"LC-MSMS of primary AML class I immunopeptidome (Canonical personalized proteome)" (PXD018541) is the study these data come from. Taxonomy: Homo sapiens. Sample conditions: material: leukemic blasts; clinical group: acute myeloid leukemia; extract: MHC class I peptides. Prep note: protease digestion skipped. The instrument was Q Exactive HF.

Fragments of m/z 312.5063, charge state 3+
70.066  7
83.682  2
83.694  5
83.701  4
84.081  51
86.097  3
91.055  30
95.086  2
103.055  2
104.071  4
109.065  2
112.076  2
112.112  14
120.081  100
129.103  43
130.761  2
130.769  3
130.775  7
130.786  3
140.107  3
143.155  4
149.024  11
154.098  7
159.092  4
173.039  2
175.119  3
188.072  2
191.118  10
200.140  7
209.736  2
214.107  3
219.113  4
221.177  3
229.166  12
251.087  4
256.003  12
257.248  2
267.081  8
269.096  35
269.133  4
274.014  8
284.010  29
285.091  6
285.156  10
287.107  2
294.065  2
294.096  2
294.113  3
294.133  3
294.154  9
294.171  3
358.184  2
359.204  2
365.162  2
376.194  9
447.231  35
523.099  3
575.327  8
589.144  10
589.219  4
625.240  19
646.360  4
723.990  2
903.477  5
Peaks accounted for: imm K-NH3 at 84.081; imm F at 120.081; y1 at 175.119; a2 at 191.118; b2 at 219.113; y3-H2O at 358.184; y7++ at 359.204; y3 at 376.194; y4 at 447.231; y5 at 575.327; y6 at 646.360
Proposed sequence: FAAAKASNR (99%)
Calculated mass: 934.4985 Da
Precursor mass error: -1.5 ppm
Bonds covered: 6 of 8
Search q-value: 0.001
Neutral mass: 934.497 Da
Order not shown by the fragments: F1-A2, S7-N8